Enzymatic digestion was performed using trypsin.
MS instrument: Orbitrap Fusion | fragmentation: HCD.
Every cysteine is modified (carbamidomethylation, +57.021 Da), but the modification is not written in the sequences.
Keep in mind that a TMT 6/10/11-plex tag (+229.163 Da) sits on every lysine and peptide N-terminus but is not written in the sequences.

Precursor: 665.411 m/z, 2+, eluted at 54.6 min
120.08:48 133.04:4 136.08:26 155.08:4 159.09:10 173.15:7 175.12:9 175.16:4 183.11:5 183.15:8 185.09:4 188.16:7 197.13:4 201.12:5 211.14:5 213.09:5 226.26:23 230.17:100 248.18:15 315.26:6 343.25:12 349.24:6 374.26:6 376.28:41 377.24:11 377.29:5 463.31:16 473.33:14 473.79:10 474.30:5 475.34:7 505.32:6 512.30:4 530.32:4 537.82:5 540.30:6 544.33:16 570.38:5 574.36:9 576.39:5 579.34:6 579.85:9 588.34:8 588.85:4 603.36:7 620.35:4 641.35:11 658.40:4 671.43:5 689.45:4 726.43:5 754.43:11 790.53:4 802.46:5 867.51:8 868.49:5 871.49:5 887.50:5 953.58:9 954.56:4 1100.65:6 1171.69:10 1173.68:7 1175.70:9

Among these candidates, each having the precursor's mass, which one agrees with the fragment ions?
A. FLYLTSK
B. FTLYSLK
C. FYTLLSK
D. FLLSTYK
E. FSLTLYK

FYTLLSK (C). b and y ions that find a matching peak: 6 for A, 6 for B, 11 for C, 4 for D and 4 for E.

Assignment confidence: confident
Peak identities:
m/z 120.08: imm. F
m/z 136.08: imm. Y
m/z 230.17: whole tag
m/z 349.24: a1
m/z 376.28: y1
m/z 377.24: b1
m/z 463.31: y2
m/z 512.30: a2
m/z 540.30: b2
m/z 576.39: y3
m/z 641.35: b3
m/z 726.43: a4
m/z 754.43: b4
m/z 790.53: y5
m/z 867.51: b5
m/z 953.58: y6
m/z 954.56: b6